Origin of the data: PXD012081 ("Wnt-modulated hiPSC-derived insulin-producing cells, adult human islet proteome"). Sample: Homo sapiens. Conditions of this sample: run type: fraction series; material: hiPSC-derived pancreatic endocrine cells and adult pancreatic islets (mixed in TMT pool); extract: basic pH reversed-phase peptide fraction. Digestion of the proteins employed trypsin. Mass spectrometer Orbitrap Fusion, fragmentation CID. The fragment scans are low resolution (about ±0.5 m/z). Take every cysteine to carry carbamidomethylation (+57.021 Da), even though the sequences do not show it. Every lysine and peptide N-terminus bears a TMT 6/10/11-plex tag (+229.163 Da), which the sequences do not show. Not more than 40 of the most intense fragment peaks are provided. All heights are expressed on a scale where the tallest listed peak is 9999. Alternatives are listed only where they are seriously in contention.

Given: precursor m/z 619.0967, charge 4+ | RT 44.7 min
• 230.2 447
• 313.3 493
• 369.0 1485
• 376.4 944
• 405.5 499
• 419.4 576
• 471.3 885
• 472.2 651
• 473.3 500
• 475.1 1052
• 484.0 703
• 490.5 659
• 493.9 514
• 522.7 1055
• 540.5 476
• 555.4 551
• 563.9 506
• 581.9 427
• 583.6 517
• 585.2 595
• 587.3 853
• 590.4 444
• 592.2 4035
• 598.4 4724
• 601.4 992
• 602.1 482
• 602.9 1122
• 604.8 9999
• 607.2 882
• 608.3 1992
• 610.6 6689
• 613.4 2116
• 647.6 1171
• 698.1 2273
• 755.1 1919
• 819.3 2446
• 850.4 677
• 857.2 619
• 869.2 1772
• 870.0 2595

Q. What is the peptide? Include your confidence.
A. LQHQTELTNQLEYNKR 0.99

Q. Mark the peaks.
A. b4++ 369.0; y4++ 405.5; b5++ 419.4; b2 471.3; b6++ 484.0; b3 608.3; y8++ 647.6; y9++ 698.1; y11++ or b5-H2O 819.3

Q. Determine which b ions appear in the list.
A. b2, b3, b4, b5 and b6.

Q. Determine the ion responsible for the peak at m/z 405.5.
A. That's y4++ at m/z 405.5, in other words the last 4 residues (YNKR), charge 2+.

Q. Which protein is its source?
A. Serine/threonine-protein kinase TAO1 (TAOK1, Q7L7X3), residues 680 to 695.